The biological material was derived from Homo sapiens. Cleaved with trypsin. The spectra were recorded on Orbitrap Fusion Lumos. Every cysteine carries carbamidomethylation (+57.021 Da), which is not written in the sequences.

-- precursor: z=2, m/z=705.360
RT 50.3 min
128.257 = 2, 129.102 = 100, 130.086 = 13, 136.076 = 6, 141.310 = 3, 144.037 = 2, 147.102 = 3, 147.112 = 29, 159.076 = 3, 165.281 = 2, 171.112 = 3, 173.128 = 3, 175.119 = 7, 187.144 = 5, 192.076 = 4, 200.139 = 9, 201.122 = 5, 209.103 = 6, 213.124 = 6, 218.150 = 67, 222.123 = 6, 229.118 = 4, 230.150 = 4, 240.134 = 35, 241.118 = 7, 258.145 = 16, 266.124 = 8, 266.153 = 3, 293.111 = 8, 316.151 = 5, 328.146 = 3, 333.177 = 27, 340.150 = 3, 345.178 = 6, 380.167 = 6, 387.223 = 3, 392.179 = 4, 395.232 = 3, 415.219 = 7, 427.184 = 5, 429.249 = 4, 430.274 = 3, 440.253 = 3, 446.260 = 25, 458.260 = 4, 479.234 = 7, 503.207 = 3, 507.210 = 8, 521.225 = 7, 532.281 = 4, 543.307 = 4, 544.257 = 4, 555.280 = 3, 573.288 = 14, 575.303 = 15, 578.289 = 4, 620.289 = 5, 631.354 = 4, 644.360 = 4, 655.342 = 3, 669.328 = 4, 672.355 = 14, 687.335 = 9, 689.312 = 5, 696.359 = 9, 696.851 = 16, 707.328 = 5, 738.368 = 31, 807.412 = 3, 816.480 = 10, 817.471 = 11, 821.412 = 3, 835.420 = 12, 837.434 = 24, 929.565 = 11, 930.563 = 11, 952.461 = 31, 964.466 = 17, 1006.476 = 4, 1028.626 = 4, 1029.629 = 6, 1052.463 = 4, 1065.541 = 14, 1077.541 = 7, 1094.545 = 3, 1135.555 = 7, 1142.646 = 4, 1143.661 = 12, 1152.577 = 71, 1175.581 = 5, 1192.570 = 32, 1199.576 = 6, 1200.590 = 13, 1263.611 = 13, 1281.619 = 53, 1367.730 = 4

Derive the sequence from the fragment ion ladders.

The 2+ precursor at m/z 705.360 corresponds to a neutral mass of 1408.705 Da.

y series from the C-terminal end, starting value H2O + H+ (19.018):
y1 147.112: +128.094 = K
y2 218.150: +71.038 = A
y3 333.177: +115.027 = D
y4 446.260: +113.083 = L/I
y5 575.303: +129.043 = E
y6 738.368: +163.065 = Y
y7 837.434: +99.066 = V
y8 952.461: +115.027 = D
y9 1065.541: +113.080 = L/I
y10 1152.577: +87.036 = S
y11 1281.619: +129.042 = E
MH+ minus the last y ion: 128.09 = K

The b series goes from the N-terminus, and its starting value is a proton (1.007):
b2 258.145: +257.138 = a gap consistent with E + K, or R + T
b3 345.178: +87.033 = S
b4 458.260: +113.082 = L/I
b5 573.288: +115.028 = D
b6 672.355: +99.067 = V
b7 835.420: +163.065 = Y
b8 964.466: +129.046 = E
b9 1077.541: +113.075 = L/I
b10 1192.570: +115.029 = D
b11 1263.611: +71.041 = A
Step from the last b ion to MH+ less water: 128.09 = K

Match: KESLDVYELDAK, calculated mass 1408.709 Da. The mass differences alone cannot distinguish L from I.

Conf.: 99%
What each peak is:
129.102: y1-H2O
1152.577: y10
218.150: y2
1281.619: y11
240.134: b2-H2O
1192.570: b10
952.461: y8
738.368: y6
147.112: y1
333.177: y3
446.260: y4
837.434: y7
964.466: b8
696.851: precursor-NH3++
258.145: b2
575.303: y5
1065.541: y9
573.288: b5
672.355: b6
130.086: y1-NH3
1263.611: b11
835.420: b7
696.359: precursor-H2O++
200.139: y2-H2O
507.210: internal-DVYE
293.111: internal-YE
241.118: b2-NH3
521.225: internal-YELD
1135.555: y10-NH3
415.219: internal-SLDV
1077.541: b9
136.076: Imm-Y
345.178: b3
316.151: y3-NH3
201.122: y2-NH3
644.360: a6
229.118: internal-LD
392.179: internal-VYE
230.150: a2
458.260: b4
440.253: b4-H2O
328.146: b3-NH3
555.280: b5-H2O
Likely co-fragmented peptide: AGHNVIALVGGATAR [z=2] - y1 175.119, b3 266.124, b4 380.167, b5 479.234, y6 532.281, y7 631.354